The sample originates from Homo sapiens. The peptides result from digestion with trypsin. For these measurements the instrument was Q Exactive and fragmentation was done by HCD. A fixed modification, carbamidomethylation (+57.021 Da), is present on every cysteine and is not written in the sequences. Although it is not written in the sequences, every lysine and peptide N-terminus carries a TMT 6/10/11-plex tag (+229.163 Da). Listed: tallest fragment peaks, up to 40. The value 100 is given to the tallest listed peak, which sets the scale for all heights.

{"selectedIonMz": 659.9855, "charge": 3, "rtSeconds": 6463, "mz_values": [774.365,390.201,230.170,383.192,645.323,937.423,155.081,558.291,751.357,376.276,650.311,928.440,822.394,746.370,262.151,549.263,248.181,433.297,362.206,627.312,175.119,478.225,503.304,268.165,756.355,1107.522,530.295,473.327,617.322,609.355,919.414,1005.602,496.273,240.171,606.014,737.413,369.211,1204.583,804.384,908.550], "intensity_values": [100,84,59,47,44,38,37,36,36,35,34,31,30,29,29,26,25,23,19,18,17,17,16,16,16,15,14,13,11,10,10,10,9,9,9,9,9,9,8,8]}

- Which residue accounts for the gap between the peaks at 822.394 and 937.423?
  A difference of 115.029 is observed; it matches aspartate (D), residue mass 115.027.

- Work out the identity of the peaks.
  175.119 y1; 262.151 y2; 478.225 y4; 549.263 y5; 650.311 y6; 751.357 y7; 822.394 y8; 937.423 y9; 1107.522 y11; 1204.583 y12; 390.201 b1; 558.291 b3; 645.323 b4; 774.365 b5; 928.440 b7; 804.384 y8-H2O; 919.414 y9-H2O; 627.312 b4-H2O; 756.355 b5-H2O; 362.206 a1; 530.295 a3; 746.370 a5; 155.081 internal-PG; 268.165 internal-PGL; 383.192 internal-PGLD; 230.170 cleaved tag

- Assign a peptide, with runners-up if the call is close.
  CPASEPGLDATTASESR 99%

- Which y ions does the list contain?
  y1, y2, y4, y5, y6, y7, y8, y9, y11 and y12.